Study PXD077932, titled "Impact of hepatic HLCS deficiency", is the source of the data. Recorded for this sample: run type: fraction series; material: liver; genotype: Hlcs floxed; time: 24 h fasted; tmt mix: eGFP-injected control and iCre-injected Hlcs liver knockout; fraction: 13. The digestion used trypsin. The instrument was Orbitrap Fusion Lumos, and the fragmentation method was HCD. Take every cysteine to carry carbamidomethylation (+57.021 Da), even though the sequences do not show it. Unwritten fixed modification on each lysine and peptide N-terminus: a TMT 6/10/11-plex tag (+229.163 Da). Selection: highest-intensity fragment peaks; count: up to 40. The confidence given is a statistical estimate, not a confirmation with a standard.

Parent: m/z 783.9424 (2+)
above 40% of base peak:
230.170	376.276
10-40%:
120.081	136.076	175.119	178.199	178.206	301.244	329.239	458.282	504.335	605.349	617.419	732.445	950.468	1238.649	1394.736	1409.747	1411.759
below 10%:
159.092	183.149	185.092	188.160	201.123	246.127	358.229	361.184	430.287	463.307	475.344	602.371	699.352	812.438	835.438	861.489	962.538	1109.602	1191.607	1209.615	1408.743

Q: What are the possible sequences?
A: VEFTEDLQK
Reliability: 99%

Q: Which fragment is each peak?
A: 376.276 y1, 504.335 y2, 617.419 y3, 732.445 y4, 861.489 y5, 962.538 y6, 1109.602 y7, 1238.649 y8, 329.239 b1, 458.282 b2, 605.349 b3, 835.438 b5, 950.468 b6, 1191.607 b8, 301.244 a1, 430.287 a2, 120.081 imm. F, 230.170 cleaved tag